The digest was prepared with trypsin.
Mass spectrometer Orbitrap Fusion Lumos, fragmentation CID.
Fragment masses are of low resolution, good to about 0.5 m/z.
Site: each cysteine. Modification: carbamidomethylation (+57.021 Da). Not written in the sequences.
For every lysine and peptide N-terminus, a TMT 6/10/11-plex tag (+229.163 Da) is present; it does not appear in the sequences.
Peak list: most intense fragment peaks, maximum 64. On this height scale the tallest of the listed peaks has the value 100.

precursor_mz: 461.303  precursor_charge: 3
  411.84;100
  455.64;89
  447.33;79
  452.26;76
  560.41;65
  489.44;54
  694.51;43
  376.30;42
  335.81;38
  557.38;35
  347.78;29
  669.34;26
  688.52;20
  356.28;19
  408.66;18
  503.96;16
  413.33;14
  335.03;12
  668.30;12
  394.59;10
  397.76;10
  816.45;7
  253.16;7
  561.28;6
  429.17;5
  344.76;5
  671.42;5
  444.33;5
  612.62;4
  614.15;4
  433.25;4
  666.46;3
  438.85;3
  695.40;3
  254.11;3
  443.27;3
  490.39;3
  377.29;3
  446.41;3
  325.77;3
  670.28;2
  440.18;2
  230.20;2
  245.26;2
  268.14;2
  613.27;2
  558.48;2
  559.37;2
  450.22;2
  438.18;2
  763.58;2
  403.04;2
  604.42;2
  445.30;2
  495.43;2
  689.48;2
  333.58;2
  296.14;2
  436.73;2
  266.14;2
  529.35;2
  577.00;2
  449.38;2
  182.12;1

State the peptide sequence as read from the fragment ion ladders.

The precursor is at m/z 461.303, its charge is 3+, and its neutral mass is 1380.887 Da.

y series, read from the C-terminus, starting from water plus a proton (19.018):
y1 376.30: +357.28 = K(+229.16)
y2 489.44: +113.14 = L/I
y3 560.41: +70.97 = A
y4 688.52: +128.11 = Q
The gap from the last y ion to the whole peptide (MH+) is 693.37, which corresponds to residues not identified by this step

Beginning at a proton (1.007), read the b ions from the N-terminus:
b2 444.33: +443.32 = a gap that fits D + V, or L/I + T, after taking off the terminal +229.16 (order open)
b3 557.38: +113.05 = L/I
b4 694.51: +137.13 = H

From these steps alone: (443.32 Da)LHQALK. Each L may be isoleucine.

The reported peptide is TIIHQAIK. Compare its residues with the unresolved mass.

[TMT6plex]-TI weighs 443.295, for the gap of 443.32.
The peptide's calculated mass is 1380.886 Da.

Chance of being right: 0.99
Fragment matches: [(376.30, "y1"), (489.44, "y2"), (245.26, "y2²⁺"), (560.41, "y3"), (688.52, "y4"), (344.76, "y4²⁺"), (413.33, "y5²⁺"), (444.33, "b2"), (557.38, "b3"), (694.51, "b4"), (347.78, "b4²⁺"), (411.84, "b5²⁺"), (447.33, "b6²⁺"), (503.96, "b7²⁺"), (671.42, "y4-NH3"), (455.64, "precursor-H2O³⁺"), (377.29, "y1 iso1"), (445.30, "b2 iso1"), (490.39, "y2 iso1"), (558.48, "b3 iso1"), (561.28, "y3 iso1"), (689.48, "y4 iso1"), (695.40, "b4 iso1")]